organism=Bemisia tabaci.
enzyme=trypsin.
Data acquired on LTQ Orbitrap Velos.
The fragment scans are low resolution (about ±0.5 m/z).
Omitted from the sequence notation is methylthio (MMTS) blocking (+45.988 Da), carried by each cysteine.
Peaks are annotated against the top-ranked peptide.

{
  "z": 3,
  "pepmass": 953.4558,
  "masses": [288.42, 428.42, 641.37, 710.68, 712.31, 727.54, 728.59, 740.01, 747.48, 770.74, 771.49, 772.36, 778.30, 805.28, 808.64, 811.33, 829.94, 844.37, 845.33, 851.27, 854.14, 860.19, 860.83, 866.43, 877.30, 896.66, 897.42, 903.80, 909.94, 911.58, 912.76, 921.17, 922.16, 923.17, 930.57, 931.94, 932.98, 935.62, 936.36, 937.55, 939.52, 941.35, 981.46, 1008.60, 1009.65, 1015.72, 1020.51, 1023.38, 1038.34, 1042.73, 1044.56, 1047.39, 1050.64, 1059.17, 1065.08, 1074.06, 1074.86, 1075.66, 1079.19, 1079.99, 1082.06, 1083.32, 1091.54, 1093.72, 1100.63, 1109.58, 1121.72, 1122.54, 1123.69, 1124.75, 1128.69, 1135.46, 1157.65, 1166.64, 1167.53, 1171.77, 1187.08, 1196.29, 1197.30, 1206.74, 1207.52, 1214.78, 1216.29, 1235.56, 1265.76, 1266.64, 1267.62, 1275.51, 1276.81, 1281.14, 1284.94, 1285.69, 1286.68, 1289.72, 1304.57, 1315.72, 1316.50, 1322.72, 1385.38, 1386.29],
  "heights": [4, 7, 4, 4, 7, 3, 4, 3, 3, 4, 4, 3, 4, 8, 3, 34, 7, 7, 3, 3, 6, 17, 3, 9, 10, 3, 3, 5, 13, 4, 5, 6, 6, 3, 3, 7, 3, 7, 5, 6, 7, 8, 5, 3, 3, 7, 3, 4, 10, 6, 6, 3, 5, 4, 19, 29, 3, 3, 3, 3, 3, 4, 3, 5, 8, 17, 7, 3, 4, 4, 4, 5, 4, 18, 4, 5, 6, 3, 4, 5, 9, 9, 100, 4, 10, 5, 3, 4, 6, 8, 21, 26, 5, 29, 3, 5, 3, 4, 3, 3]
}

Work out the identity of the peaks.
y6 712.31 | y9 981.46 | y10 1038.34 | b12 1304.57 | b21 2+ 1074.06 | b22 2+ 1109.58 | b24 2+ 1216.29 | b24 3+ 811.33 | b25 2+ 1289.72 | y8-H2O 866.43 | b21-H2O 2+ 1065.08 | y11 or b23 2+ 1166.64

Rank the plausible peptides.
- TLTEGQAVEFEVVSSDKGPTAANVFCL [very high, 99%]

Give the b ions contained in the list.
b12, b21, b22, b24 and b25.

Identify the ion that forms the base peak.
The ion b24 2+ accounts for m/z 1216.29: the first 24 residues (TLTEGQAVEFEVVSSDKGPTAANV), charge 2+.